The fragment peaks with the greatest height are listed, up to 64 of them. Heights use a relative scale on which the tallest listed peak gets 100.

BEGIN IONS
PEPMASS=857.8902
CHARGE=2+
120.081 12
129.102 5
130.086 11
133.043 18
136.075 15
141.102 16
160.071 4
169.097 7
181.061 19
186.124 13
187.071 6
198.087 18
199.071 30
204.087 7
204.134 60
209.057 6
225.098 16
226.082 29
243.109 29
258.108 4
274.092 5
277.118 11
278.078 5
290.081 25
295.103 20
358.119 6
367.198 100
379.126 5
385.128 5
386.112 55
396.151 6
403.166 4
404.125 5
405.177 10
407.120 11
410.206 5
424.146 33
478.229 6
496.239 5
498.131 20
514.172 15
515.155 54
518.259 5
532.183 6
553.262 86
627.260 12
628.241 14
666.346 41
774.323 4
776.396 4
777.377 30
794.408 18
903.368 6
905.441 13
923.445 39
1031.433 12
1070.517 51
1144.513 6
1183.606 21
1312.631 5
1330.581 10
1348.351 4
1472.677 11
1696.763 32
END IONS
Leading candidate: not identified
Observed mass: 1713.766 Da

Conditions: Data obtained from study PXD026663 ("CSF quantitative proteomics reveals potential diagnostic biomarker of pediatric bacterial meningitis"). The specimen is from Homo sapiens. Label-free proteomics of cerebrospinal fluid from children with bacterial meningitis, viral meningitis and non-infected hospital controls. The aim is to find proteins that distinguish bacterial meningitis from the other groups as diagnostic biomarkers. The sample: material: cerebrospinal fluid. Digest: trypsin. The experiment used Q Exactive as its mass spectrometer. Fragment m/z values are singly charged equivalents where a charge could be assigned, and as recorded otherwise.